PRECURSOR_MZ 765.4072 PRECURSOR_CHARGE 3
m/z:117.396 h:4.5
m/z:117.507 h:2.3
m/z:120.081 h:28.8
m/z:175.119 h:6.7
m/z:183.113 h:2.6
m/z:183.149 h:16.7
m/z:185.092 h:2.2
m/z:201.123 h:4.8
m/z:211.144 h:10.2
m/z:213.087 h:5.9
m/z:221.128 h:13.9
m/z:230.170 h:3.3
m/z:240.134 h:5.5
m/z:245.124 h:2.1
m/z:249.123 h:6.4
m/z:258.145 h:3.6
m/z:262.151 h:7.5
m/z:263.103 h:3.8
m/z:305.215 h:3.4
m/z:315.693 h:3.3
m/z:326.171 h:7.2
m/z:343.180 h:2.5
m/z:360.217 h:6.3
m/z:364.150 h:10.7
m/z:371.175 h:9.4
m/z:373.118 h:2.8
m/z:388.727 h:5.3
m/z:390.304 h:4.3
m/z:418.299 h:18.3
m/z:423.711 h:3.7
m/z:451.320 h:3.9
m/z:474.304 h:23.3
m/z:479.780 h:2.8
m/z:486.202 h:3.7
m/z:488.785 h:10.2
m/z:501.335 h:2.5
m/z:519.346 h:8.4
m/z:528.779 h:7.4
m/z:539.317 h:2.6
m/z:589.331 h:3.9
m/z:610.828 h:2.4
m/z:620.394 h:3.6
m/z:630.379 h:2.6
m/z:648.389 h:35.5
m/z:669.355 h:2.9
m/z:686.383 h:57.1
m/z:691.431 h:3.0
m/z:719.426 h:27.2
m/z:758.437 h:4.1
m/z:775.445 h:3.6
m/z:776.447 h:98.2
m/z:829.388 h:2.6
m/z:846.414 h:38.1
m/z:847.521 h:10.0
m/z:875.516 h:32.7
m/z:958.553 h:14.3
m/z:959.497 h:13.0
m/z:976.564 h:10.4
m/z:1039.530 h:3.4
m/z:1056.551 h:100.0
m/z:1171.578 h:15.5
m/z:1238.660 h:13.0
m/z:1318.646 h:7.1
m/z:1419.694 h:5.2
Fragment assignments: y1 +R at 175.12, y2 +S at 262.15, y4 +LV at 474.30, y5 +D at 589.33, y6 +P at 686.38, y7 +C(cam) at 846.41, y7^2 at 423.71, y8 +L at 959.50, y9 +P at 1056.55, y9^2 at 528.78, y10 +D at 1171.58, y11 +F at 1318.65, y12 +T at 1419.69, b1 +(tmtpro)-I at 418.30, b2 +T at 519.35, b3 +E at 648.39, b4 +A at 719.43, b5 +G at 776.45, b6 +V at 875.52, b7 +T at 976.56, b9 +FD at 1238.66, y2-NH3 at 245.12, y6-NH3 at 669.36, y7-NH3 at 829.39, y9-NH3 at 1039.53, b2-H2O at 501.34, b3-H2O at 630.38, b5-H2O at 758.44, b7-H2O at 958.55, a1 at 390.30, a3 at 620.39, a4 at 691.43, a6 at 847.52, internal VT-H2O at 183.11, internal PL-CO at 183.15, internal DP-CO at 185.09, internal VT at 201.12, internal PL at 211.14, internal DP at 213.09, internal TF-CO at 221.13, internal GVT-H2O at 240.13, internal TF at 249.12, internal GVT at 258.15, internal FD at 263.10, internal DPL at 326.17, internal TFD at 364.15, internal PLC(cam) at 371.18, internal C(cam)PD at 373.12, internal DPLC(cam) at 486.20, immonium F at 120.08, whole tag at 305.22
Candidate peptides:
#1 (tmtpro)-ITEAGVTFDPLC(cam)PDLVSR (99%)
Theoretical neutral mass: 2293.1949 Da | Protein: Protein-glucosylgalactosylhydroxylysine glucosidase (Pgghg, Q8BP56) | Residues: 603-620 | Neutral mass: 2293.200 Da

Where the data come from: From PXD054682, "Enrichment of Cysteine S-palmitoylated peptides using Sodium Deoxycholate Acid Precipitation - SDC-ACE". Species in the dataset: Acyrthosiphon pisum and Mus musculus. The sample: material: tissue membrane protein fraction (pooled TMT mix of six tissues); tmt channels: kidney, heart, brain, liver, brown adipose tissue, white adipose tissue (2 replicates each), tissue mixture; extract: SDC-ACE enriched de-palmitoylated peptides; method: TMTpro labelling, high pH RP fractionation, Orbitrap Exploris 480, HCD; fraction: high pH fraction 05. Cleavage enzyme: trypsin. The data were collected using HCD fragmentation.